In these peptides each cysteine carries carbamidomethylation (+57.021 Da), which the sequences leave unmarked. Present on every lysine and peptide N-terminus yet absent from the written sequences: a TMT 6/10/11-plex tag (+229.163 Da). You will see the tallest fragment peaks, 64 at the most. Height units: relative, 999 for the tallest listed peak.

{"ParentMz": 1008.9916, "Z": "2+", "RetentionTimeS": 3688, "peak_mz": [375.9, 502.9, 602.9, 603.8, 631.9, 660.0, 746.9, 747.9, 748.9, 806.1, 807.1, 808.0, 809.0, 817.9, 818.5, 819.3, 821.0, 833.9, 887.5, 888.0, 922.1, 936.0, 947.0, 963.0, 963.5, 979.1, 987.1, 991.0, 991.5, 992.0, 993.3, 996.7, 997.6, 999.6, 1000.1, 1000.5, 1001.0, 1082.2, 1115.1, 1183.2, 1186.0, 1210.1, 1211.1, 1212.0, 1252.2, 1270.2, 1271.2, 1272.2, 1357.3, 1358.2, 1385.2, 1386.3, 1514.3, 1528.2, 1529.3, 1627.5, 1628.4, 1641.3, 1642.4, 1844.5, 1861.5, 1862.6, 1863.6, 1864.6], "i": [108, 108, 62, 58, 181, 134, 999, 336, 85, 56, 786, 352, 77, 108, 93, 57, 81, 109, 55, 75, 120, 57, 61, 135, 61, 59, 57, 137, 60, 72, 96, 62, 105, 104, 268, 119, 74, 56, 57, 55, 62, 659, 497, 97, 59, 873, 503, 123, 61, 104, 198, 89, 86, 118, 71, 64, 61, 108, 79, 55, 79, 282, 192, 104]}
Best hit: CLEDSTCDFGNLK (confidence 99%)
PTMs: only the fixed ones
Molecular formula: C79[13C]8H139N19[15N]2O29S2
Error: -0.6 ppm
Explained intensity: 68%
Bond coverage: 12 of 12
Protein match: Lysyl oxidase homolog 1 (LOXL1, Q08397)
Residues: 481-493
Taxon: Homo sapiens
Residues the ladder does not order: none
Peak identities: b4 (746.9); y9 (1270.2); y5 (807.1); b8 (1210.1); y9 isotope (1271.2); b8 isotope (1211.1); y5 isotope (808.0); b4 isotope (747.9); y10 (1385.2); b3 (631.9); y4 (660.0); y6 (922.1); b11 (1528.2); b5 (833.9); y1 (375.9); b2 (502.9); b12 (1641.3); parent-H2O++ (999.6); y10 isotope (1386.3); y11 (1514.3); b12 isotope (1642.4); b11 isotope (1529.3); y12 (1627.5); y3 (602.9); b9 (1357.3); y12 isotope (1628.4); y9-H2O (1252.2); a5 (806.1); y7 (1082.2); y8 (1183.2)

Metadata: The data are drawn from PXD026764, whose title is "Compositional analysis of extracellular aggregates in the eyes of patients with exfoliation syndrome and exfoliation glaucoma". The sample originates from Homo sapiens. Experimental condition: material: lens capsule; fraction: 21% acetonitrile elution step. The proteins underwent trypsin digestion. The instrument was Orbitrap Fusion, and the fragmentation method was CID. Expect fragment mass errors of up to 0.5 m/z.